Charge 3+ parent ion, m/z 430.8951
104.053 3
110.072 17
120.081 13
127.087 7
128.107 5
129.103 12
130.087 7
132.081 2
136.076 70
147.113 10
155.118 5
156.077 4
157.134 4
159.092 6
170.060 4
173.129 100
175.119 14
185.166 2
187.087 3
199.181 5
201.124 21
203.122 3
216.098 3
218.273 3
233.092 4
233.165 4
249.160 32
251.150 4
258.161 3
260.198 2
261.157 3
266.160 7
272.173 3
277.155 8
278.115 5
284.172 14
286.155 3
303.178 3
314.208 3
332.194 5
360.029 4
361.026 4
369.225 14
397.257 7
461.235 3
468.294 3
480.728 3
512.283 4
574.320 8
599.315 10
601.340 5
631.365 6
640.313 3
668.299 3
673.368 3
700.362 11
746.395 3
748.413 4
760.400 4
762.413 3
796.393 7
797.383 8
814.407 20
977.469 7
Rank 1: SLLYNTSDLHK
How sure: 99%
Not ruled out: -
Elemental formula: C57H91N15O19; Precursor mass error: +1.5 ppm; Share of listed intensity explained: 68%; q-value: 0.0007; Precursor neutral mass: 1289.663 Da; Order not shown by the fragments: S1-L2
Explained peaks: 173.129 = a2 | 136.076 = Imm-Y | 249.160 = internal-LY-CO | 201.124 = b2 | 814.407 = y7 | 110.072 = Imm-H | 284.172 = y2 | 129.103 = y1-H2O | 700.362 = y6 | 147.113 = y1 | 599.315 = y5 | 797.383 = y7-NH3 | 277.155 = internal-LY | 977.469 = y8 | 130.087 = y1-NH3 | 266.160 = y2-H2O | 397.257 = y3 | 796.393 = y7-H2O | 278.115 = internal-YN | 251.150 = internal-LH | 512.283 = y4 | 480.728 = y8-NH3^2+ | 314.208 = b3 | 216.098 = internal-NT

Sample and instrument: The peptides result from digestion with trypsin. What were the spectra measured on? Q Exactive.